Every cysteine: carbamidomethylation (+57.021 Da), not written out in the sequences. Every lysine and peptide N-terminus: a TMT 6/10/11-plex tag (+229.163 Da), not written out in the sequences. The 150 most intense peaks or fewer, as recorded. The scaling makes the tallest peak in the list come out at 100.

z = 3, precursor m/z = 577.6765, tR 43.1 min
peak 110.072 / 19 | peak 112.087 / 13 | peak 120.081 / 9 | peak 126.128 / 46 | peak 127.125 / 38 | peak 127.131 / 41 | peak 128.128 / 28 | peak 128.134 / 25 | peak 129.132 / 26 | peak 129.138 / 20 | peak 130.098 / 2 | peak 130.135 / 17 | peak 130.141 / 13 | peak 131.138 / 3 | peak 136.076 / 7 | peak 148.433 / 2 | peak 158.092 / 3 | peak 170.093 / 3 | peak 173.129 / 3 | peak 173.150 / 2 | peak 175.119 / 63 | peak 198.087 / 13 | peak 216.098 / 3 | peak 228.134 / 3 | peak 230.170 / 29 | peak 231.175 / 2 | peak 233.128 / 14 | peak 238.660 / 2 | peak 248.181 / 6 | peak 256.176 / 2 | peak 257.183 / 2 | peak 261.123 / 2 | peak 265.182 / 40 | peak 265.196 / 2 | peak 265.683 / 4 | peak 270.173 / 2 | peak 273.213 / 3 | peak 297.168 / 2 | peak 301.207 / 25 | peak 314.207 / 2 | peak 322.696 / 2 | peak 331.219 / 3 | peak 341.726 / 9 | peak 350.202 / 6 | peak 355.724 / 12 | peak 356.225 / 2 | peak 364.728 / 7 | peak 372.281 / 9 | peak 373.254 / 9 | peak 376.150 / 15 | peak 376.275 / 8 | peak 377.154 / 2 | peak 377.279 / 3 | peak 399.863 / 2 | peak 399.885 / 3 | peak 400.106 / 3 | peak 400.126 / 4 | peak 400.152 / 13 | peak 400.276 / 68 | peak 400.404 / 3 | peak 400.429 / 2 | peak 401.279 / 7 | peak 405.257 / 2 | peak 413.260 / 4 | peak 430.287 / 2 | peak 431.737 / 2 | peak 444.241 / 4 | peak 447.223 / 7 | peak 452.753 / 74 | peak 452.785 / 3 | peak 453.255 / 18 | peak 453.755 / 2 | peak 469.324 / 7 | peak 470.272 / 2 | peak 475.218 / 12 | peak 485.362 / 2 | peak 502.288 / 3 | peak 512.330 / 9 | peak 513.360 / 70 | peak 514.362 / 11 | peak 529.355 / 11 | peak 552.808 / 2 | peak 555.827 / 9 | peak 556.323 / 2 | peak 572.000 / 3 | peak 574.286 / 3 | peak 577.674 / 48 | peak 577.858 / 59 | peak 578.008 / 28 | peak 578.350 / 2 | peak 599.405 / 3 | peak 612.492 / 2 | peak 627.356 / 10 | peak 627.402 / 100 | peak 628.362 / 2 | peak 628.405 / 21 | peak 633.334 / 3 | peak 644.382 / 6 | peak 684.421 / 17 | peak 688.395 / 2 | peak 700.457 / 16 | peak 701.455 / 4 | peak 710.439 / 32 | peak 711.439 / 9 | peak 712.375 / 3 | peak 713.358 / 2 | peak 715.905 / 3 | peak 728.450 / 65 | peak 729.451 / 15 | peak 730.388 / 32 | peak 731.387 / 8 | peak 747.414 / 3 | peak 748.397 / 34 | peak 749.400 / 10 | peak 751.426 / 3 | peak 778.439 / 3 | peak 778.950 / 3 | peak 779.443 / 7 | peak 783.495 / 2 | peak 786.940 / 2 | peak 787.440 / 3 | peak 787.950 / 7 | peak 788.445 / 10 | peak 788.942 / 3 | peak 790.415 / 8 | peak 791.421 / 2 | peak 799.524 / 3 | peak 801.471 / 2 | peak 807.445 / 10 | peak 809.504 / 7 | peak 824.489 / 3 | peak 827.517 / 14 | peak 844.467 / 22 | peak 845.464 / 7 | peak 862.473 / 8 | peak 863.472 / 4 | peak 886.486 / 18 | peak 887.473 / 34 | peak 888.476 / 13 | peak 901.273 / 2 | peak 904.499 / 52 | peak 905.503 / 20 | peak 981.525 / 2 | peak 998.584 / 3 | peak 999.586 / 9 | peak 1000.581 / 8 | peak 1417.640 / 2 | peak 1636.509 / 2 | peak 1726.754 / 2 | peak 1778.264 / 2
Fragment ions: 627.402 = b4 | 452.753 = y7(2+) | 513.360 = b3 | 400.276 = b2 | 728.450 = b5 | 175.119 = y1 | 904.499 = y7 | 577.674 = p(3+) | 126.128 = reporter ion | 127.131 = reporter ion | 265.182 = y4(2+) | 127.125 = reporter ion | 887.473 = y7-NH3 | 730.388 = PYDVVR internal | 710.439 = b5-H2O | 230.170 = whole tag | 578.008 = p(3+)+i | 128.128 = reporter ion | 129.132 = reporter ion | 301.207 = b1 | 128.134 = reporter ion | 628.405 = b4+i | 905.503 = y7+i | 129.138 = reporter ion | 886.486 = y7-H2O | 453.255 = y7(2+)+i | 130.135 = reporter ion | 700.457 = a5 | 729.451 = b5+i | 376.150 = PYD internal | 233.128 = PY-CO internal | 827.517 = b6 | 130.141 = reporter ion | 198.087 = NT-H2O internal | 112.087 = imm(R-NH3) | 888.476 = y7-NH3+i | 475.218 = VPYD internal | 514.362 = b3+i | 529.355 = y4 | 807.445 = y6 | 627.356 = y5-NH3 | 512.330 = y4-NH3 | 372.281 = a2 | 711.439 = b5-H2O+i | 790.415 = y6-NH3 | 731.387 = PYDVVR internal+i | 401.279 = b2+i | 809.504 = b6-H2O | 136.076 = imm(Y) | 644.382 = y5 | 444.241 = y7-NH3(2+) | 413.260 = y3-NH3 | 265.683 = y4(2+)+i | 701.455 = a5+i | 599.405 = a4 | 331.219 = y2 | 158.092 = y1-NH3 | 715.905 = y12(2+) | 228.134 = IN internal | 572.000 = p-NH3(3+) | 273.213 = a1 | 799.524 = a6 | 502.288 = y8(2+) | 574.286 = PYDVV internal | 131.138 = reporter ion | 216.098 = NT internal | 256.176 = VR internal | 430.287 = y3 | 791.421 = y6-NH3+i | 261.123 = PY internal | 470.272 = DVVR internal | 453.755 = y7(2+)+2i | 485.362 = a3 | 322.696 = y5(2+) | 552.808 = y9(2+) | 377.154 = PYD internal+i | 231.175 = whole tag+i | 628.362 = y5-NH3+i
Potential peptides:
1. AVINTVPYDVVRR - very high, 99%
PTMs: only the fixed ones
Molecular formula: C75[13C]4H132N21[15N]O21
Monoisotopic mass: 1730.0042 Da
Precursor error: +2.0 ppm
Protein's organism: Rattus norvegicus
Measured neutral mass: 1730.008 Da
Residues the ladder does not order: none

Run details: In terms of species, the sample is from Rattus norvegicus. Digestion enzyme: trypsin. MS/MS on Q Exactive, fragmentation by HCD.